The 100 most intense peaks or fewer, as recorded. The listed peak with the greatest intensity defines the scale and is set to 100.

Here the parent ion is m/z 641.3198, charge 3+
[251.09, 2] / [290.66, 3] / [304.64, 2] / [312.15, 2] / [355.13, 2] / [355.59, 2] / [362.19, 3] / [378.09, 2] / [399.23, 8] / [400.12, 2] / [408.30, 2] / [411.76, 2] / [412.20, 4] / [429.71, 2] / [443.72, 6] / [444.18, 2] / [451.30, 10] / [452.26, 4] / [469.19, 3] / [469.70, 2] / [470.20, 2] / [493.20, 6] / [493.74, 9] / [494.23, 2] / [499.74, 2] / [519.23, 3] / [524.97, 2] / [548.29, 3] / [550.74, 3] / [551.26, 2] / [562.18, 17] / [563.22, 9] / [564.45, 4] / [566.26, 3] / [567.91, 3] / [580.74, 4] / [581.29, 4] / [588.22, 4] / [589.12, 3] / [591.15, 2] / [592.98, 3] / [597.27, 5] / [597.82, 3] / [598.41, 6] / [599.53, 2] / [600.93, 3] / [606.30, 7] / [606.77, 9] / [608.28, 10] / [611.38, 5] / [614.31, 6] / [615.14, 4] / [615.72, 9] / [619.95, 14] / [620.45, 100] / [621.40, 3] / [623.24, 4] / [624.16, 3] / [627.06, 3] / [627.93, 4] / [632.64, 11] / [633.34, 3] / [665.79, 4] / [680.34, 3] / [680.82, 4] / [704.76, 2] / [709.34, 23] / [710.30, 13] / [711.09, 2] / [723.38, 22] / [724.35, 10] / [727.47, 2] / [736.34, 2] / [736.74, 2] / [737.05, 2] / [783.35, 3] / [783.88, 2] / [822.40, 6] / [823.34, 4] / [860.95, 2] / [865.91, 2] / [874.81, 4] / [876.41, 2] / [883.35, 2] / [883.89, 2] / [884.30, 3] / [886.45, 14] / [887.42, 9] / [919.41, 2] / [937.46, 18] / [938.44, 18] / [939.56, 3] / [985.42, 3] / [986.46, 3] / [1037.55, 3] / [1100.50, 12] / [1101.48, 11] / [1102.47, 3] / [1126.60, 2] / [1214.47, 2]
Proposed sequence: [TMTpro]-M[Oxidation]GVDYVDIFYSHR [secure, 99%]
Error: +0.6 ppm
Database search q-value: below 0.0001
Taxon: Streptomyces formicae
Neutral mass: 1920.938 Da
Stretches of unproven order: M1-V3, H12-R13
Fragment matches:
- y2 +HR, 312.15
- y3 +S, 399.23
- y4 +Y, 562.18
- y5 +F, 709.34
- y6 +I, 822.40
- y6++, 411.76
- y7 +D, 937.46
- y7++, 469.19
- b3 +[TMTpro]-M[Oxidation]GV, 608.28
- b4 +D, 723.38
- b5 +Y, 886.45
- b6 +V, 985.42
- b6++, 493.74
- b7 +D, 1100.50
- b7++, 550.74
- b9++ +IF, 680.82
- y3 13C, 400.12
- y5 13C, 710.30
- b4 13C, 724.35
- y6 13C, 823.34
- b5 13C, 887.42

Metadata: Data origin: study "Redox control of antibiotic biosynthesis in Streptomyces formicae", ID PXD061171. The sample under study is from Streptomyces formicae. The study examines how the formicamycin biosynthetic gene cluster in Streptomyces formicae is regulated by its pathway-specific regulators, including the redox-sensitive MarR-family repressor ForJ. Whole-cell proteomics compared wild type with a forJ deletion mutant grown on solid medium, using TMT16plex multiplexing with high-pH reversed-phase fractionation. Sample conditions: material: whole-cell biomass; medium: SFM agar; time: 5 days growth. The protein sample was treated with trypsin for digestion. For these measurements the instrument was Orbitrap Eclipse and fragmentation was done by CID. Fragments were measured at unit resolution, so match them within 0.5 m/z.